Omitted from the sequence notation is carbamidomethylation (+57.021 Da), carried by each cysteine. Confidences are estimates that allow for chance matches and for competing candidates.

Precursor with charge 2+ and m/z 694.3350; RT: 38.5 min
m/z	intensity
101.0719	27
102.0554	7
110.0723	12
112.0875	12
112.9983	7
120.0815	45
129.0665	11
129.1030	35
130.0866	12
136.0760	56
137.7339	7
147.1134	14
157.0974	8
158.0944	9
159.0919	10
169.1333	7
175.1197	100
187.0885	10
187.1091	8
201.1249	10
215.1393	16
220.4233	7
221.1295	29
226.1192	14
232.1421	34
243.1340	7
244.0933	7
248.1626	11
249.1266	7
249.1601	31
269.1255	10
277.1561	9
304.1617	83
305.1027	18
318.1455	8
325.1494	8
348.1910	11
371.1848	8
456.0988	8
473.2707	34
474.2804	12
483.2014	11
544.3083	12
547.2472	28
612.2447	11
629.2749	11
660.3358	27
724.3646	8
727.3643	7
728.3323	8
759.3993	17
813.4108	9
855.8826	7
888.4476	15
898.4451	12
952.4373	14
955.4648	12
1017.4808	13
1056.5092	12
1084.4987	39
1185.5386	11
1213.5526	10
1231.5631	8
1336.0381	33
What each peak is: y1 (175.1197) | y2 (304.1617) | y5 (547.2472) | y6 (660.3358) | y7 (759.3993) | y8 (888.4476) | y9 (1017.4808) | b2 (371.1848) | b4 (629.2749) | b5 (728.3323) | b7 (898.4451) | b8 (955.4648) | b9 (1084.4987) | b10 (1213.5526) | y1-NH3 (158.0944) | b3-NH3 (483.2014) | b4-NH3 (612.2447) | a1 (187.0885) | a9 (1056.5092) | internal-GGE (244.0933) | immonium E (102.0554) | immonium R-NH3 (112.0875) | immonium W (159.0919)
Best hit: [Formyl]-WREEVLGGEER
Conf.: 85%
Next best: something unlisted (15%)
Chemical formula: C59H90N18O21 | Mass error: +1.9 ppm | Cleavages seen: 9 of 10 | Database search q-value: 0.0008 | Taxon: Sordaria macrospora

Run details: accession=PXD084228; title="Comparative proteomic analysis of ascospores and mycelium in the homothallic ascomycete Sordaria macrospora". This one is from Sordaria macrospora. The sample: genotype: wild type; medium: SWG medium. Protease for the digest: trypsin. Mass spectrometer Q Exactive HF, fragmentation HCD.